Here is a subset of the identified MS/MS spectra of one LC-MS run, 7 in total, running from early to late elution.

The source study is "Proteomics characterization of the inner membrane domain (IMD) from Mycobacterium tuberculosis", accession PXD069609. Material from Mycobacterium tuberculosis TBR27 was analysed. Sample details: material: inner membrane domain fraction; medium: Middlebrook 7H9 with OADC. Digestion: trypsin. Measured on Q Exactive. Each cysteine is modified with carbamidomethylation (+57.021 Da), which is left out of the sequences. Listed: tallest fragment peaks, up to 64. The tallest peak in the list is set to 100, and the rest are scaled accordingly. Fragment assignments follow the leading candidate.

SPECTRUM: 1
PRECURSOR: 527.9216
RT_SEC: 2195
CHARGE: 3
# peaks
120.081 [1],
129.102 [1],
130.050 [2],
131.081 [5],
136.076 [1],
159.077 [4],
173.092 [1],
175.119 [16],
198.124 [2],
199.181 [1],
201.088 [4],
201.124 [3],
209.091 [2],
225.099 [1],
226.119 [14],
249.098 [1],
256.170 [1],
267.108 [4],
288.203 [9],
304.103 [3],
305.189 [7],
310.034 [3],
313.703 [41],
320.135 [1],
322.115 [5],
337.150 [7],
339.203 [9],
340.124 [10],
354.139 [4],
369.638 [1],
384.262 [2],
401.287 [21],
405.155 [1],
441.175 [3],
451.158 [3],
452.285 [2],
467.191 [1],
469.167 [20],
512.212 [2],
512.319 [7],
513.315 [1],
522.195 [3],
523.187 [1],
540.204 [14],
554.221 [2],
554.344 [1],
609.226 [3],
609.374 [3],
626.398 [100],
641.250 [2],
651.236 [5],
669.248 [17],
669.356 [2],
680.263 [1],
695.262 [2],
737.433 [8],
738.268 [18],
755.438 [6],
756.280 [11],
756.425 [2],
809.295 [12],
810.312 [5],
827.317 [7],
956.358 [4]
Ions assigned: y1 +R (175.119); y2 +I (288.203); y3 +L (401.287); y5 +PQ (626.398); y5(2+) (313.703); y6 +E (755.438); b3 +DSH (340.124); b4 +E (469.167); b5 +A (540.204); b6 +E (669.248); b7 +S (756.280); b8 +A (827.317); b9 +E (956.358); y3-NH3 (384.262); y4-NH3 (512.319); y5-NH3 (609.374); y5-NH3(2+) (305.189); y6-H2O (737.433); b3-H2O (322.115); b4-H2O (451.158); b5-H2O (522.195); b6-H2O (651.236); b7-H2O (738.268); b7-H2O(2+) (369.638); b8-H2O(2+) (405.155); a4 (441.175); a5 (512.212); a6 (641.250); int SA-CO (131.081); int SA (159.077); int EA-CO (173.092); int PQ-CO (198.124); int EA (201.088); int SH (225.099); int PQ (226.119); int HE-H2O (249.098); int HE (267.108); int PQL (339.203); int SHE (354.139); int PQLI (452.285); int HEAE (467.191); y4-NH3+i (513.315)
Candidates:
1. DSHEAESAEPQLIR	99%
Error: -0.1 ppm; Protein: 3-oxosteroid 1-dehydrogenase (kstD, P71864); Residues: 246-259; Precursor neutral mass: 1580.743 Da

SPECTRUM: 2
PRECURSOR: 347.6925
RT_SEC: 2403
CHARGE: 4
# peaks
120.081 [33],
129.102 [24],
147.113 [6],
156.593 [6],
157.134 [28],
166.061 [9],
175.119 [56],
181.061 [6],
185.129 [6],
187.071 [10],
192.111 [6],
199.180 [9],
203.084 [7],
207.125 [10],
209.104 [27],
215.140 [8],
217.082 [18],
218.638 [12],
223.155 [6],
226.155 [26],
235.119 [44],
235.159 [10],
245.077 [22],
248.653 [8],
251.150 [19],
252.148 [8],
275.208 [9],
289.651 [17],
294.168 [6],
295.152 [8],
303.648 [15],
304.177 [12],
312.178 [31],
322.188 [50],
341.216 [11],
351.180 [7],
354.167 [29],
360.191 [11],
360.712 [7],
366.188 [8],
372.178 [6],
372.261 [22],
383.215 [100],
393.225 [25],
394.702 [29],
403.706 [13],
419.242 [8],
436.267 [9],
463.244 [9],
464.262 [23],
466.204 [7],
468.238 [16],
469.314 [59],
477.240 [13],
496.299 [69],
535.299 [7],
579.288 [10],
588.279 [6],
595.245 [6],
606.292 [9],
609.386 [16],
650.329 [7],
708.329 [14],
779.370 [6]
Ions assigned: y1 +R (175.119); y2 +H (312.178); y2(2+) (156.593); y3 +A (383.215); y3(2+) (192.111); y4 +L (496.299); y4(2+) (248.653); y5 +L (609.386); b2 +AL (185.129); b3 +H (322.188); b4 +A (393.225); b5 +A (464.262); b6 +A (535.299); b7 +D (650.329); b8 +E (779.370); y2-H2O (294.168); y2-NH3 (295.152); y3-NH3 (366.188); y6-H2O(2+) (360.712); b3-H2O (304.177); a2 (157.134); a5 (436.267); int AD (187.071); int HA (209.104); int DE-CO (217.082); int LH-CO (223.155); int DE (245.077); int LH (251.150); int HAAA (351.180)
Candidates:
1. ALHAAADELLAHR	99%
Error: +2.9 ppm; Protein: Gamma-glutamyl phosphate reductase (proA, P9WHV1); Residues: 40-52; Precursor neutral mass: 1386.741 Da

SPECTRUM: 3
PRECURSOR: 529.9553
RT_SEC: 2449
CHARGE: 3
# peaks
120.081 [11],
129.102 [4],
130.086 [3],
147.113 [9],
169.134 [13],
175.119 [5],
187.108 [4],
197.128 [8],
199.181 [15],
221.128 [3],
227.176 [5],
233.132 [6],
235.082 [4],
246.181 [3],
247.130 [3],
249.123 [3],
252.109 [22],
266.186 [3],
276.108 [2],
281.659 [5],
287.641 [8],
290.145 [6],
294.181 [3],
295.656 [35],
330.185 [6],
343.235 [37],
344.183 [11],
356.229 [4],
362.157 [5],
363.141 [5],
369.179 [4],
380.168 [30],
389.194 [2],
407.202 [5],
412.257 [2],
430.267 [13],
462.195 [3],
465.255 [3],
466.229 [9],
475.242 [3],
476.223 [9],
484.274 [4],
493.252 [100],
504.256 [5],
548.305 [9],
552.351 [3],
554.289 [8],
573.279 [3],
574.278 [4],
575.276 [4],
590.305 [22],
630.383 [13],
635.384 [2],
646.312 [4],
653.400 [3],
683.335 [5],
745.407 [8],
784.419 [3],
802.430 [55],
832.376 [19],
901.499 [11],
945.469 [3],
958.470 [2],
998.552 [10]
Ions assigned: y1 +K (147.113); y2 +V (246.181); y3 +P (343.235); y4 +S (430.267); y6 +VT (630.383); y7 +D (745.407); y8 +G (802.430); y9 +V (901.499); y10 +P (998.552); y11(2+) +P (548.305); b2 +NH (252.109); b3 +Q (380.168); b4 +L (493.252); b4(2+) (247.130); b5 +P (590.305); b5(2+) (295.656); b6(2+) +P (344.183); b9 +VGD (958.470); y1-H2O (129.102); y1-NH3 (130.086); y4-H2O (412.257); y8-H2O (784.419); b2-NH3 (235.082); b3-H2O (362.157); b3-NH3 (363.141); b4-H2O (475.242); b4-NH3 (476.223); b5-NH3 (573.279); a4 (465.255); int PV-CO (169.134); int PV (197.128); int PPV (294.181); int PVGD (369.179); int PPVGD (466.229)
Candidates:
1. NHQLPPVGDVTSPVK	99%
Error: +1.5 ppm; Protein: Putative amidase AmiC (amiC, P9WQ95); Residues: 240-254; Precursor neutral mass: 1586.844 Da

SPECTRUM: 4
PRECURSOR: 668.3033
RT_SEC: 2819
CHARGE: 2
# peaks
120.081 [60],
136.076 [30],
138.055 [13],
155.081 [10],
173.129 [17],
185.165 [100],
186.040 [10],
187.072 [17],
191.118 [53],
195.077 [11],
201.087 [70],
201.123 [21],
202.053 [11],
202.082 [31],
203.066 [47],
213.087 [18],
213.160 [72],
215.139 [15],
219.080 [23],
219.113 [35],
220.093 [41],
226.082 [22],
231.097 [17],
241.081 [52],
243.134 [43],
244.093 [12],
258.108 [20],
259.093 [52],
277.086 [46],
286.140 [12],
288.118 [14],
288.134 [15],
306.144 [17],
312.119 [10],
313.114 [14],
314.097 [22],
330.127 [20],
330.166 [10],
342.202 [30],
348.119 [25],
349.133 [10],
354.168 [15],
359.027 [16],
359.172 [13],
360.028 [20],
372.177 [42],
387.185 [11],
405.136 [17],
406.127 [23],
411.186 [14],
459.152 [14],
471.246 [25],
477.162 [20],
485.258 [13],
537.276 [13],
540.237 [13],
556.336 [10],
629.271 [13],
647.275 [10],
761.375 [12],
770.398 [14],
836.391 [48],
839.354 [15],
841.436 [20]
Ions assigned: b2 +VL (213.160); b3 +E (342.202); b4 +E (471.246); b7 +LGE (770.398); b8 +A (841.436); y2-H2O (201.087); y3-H2O (330.127); y4-H2O (477.162); a2 (185.165); int GEA (258.108); int EAM[+15.9949] (348.119); int LEE-H2O (354.168); int LEE (372.177); int M[+15.9949]EE (406.127); int LEEL (485.258)
Candidates:
1. VLEELGEAM[+15.9949]EEA	90%
Error: +0.7 ppm; Protein: Uncharacterized protein (A4S10_00450, A0A0E8WDK5); Residues: 80-91; Precursor neutral mass: 1334.592 Da

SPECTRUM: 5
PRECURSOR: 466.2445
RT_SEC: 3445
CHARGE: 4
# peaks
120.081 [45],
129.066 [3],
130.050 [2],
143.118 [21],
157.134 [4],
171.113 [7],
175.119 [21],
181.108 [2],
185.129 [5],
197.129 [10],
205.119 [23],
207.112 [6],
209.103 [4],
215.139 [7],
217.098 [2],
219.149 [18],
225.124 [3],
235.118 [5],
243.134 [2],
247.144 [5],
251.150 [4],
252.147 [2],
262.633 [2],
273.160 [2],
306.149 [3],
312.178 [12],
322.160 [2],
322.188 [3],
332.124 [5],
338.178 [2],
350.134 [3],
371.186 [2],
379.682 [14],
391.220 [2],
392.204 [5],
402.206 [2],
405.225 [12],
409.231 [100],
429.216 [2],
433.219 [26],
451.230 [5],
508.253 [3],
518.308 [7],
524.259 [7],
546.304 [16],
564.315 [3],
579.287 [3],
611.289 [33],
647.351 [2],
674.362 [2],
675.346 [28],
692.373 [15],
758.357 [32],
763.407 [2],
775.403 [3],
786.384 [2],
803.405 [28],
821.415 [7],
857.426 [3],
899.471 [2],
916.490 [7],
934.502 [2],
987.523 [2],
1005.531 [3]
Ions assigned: y1 +R (175.119); y2 +H (312.178); y3 +P (409.231); y3(2+) (205.119); y4 +D (524.259); y4(2+) (262.633); y5 +S (611.289); y5(2+) (306.149); y6 +F (758.357); y6(2+) (379.682); y7 +V (857.426); y7(2+) (429.216); b2 +EL (243.134); b4 +AH (451.230); b5 +L (564.315); b7 +EQ (821.415); b8 +L (934.502); b9 +A (1005.531); y3-H2O (391.220); y3-NH3 (392.204); b2-H2O (225.124); b4-H2O (433.219); b5-H2O (546.304); b6-H2O (675.346); b6-H2O(2+) (338.178); b7-H2O (803.405); b7-H2O(2+) (402.206); b8-H2O (916.490); b9-H2O (987.523); a2 (215.139); int AV-CO (143.118); int LA-CO (157.134); int AV (171.113); int AH-CO (181.108); int LA (185.129); int AH (209.103); int VF-CO (219.149); int PH (235.118); int VF (247.144); int HL (251.150); int LAH (322.188); int FSD-H2O (332.124); int FSD (350.134); int HLEQ (508.253); F immonium (120.081)
Candidates:
1. ELAHLEQLAVFSDPHR	99%
Error: +0.3 ppm; Precursor neutral mass: 1860.949 Da

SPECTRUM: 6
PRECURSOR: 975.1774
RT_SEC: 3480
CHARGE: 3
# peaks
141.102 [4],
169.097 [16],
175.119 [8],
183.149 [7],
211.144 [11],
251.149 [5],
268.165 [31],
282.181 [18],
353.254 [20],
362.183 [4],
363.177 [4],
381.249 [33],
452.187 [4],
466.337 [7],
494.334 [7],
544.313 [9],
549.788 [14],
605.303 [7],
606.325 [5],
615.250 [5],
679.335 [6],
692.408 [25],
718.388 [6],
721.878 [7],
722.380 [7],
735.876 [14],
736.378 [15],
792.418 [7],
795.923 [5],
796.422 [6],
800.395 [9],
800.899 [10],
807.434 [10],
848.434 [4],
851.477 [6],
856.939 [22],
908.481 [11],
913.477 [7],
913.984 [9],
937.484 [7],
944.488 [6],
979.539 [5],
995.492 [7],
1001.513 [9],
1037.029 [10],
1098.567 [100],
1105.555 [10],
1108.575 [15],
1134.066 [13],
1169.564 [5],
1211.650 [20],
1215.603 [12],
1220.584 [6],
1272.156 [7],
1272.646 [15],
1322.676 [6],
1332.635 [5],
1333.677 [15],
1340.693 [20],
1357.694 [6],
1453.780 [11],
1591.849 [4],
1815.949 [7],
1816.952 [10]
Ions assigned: y1 +R (175.119); y6 (692.408); y7 +D (807.434); y8 +H (944.488); y9 +G (1001.513); y10 +P (1098.567); y10(2+) (549.788); y11 +L (1211.650); y11(2+) (606.325); y12 +E (1340.693); y13 +L (1453.780); y14(2+) +H (795.923); y16 +PQ (1815.949); y19(2+) +GAE (1037.029); y20(2+) +H (1105.555); y21(2+) +G (1134.066); y22(2+) +Y (1215.603); y26(3+) (937.484); b2 +IP (211.144); b3 +A (282.181); b4 +V (381.249); b5 +L (494.334); b8 +YGH (851.477); b10 +GA (979.539); b11 +E (1108.575); b13 +PQ (1333.677); b14(2+) +H (735.876); b15(2+) +L (792.418); b16(2+) +E (856.939); b17(2+) +L (913.477); y12-H2O (1322.676); y13-H2O(2+) (718.388); b16-NH3(2+) (848.434); a2 (183.149); a4 (353.254); a5 (466.337); int PA-CO (141.102); int PA (169.097); int HL (251.149); int PAV (268.165); int PQH (363.177); int PAVLY (544.313); int PQHLE (605.303); b14(2+)+i (736.378); y14(2+)+i (796.422); b17(2+)+i (913.984); y16+i (1816.952)
Candidates:
1. IPAVLYGHGAEPQHLELPGHDYAAVLR	99%
Error: -1.3 ppm; Protein: Large ribosomal subunit protein bL25 (rplY, P9WHB5); Residues: 31-57; Precursor neutral mass: 2922.510 Da

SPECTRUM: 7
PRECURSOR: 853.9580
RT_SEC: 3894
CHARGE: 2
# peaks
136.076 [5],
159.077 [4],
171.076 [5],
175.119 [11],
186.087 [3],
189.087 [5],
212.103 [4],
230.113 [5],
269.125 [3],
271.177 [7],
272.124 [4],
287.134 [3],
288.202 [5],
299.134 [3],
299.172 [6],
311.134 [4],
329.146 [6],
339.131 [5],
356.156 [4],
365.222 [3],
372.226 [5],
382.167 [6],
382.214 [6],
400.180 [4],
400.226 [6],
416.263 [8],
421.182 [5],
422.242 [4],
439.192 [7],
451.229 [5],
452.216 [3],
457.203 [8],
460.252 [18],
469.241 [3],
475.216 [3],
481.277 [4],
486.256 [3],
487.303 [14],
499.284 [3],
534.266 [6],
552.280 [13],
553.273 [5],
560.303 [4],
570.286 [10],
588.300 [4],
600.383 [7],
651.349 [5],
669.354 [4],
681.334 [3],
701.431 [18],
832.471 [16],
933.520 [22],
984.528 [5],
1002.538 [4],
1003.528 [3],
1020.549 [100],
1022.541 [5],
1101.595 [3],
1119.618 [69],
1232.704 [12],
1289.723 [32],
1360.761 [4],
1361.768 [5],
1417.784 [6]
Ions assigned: y1 +R (175.119); y2 +L (288.202); y3 +Q (416.263); y4 +A (487.303); y5 +L (600.383); y6 +T (701.431); y7 +M (832.471); y8 +T (933.520); y9 +S (1020.549); y10 +V (1119.618); y11 +L (1232.704); y12 +G (1289.723); y13 +A (1360.761); y14 +G (1417.784); b2 +TS (189.087); b6 (475.216); b7 +L (588.300); y2-NH3 (271.177); y9-H2O (1002.538); y9-NH3 (1003.528); b2-H2O (171.076); b3-H2O (272.124); b4-H2O (329.146); b5-H2O (400.180); b6-H2O (457.203); b7-H2O (570.286); b8-H2O (669.354); a7 (560.303); int TG (159.077); int GAG (186.087); int TGA-H2O (212.103); int TGA (230.113); int TGAG (287.134); int GAGL (299.172); y13+i (1361.768)
Candidates:
1. TSTGAGLVSTMTLAQLR	99%
Error: -1.1 ppm; Protein: Probable glycerophosphodiester phosphodiesterase 1 (glpQ1, P9WMU3); Residues: 66-82; Precursor neutral mass: 1705.901 Da